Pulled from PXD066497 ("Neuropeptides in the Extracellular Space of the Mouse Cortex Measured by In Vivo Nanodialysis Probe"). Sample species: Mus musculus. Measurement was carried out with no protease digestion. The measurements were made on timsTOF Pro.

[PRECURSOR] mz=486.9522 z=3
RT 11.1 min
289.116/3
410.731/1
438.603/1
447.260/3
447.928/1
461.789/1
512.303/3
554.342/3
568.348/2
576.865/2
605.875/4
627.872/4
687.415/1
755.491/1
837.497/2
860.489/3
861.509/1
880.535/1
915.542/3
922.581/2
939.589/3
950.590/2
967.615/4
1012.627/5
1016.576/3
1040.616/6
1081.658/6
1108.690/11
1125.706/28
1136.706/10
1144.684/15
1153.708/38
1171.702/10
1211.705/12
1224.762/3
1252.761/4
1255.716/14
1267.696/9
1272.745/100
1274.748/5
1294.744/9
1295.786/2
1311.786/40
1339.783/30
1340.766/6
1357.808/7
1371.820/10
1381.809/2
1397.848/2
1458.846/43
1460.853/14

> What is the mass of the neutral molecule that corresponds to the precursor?
1457.835 Da = 3 × (m/z − 1.00728).

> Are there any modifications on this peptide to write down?
No, there is none to report.

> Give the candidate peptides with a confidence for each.
SVQKRAIRTLWT [almost certain, 99%]

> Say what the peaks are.
1272.745 -> y10, 1458.846 -> parent, 1311.786 -> a11, 1153.708 -> b10, 1339.783 -> b11, 1125.706 -> a10, 1144.684 -> y9, 1255.716 -> y10-NH3, 1371.820 -> y11, 1040.616 -> b9, 1012.627 -> a9, 627.872 -> y10-H2O++, 1016.576 -> y8, 939.589 -> b8, 512.303 -> b9-NH3++, 860.489 -> y7, 568.348 -> b10-H2O++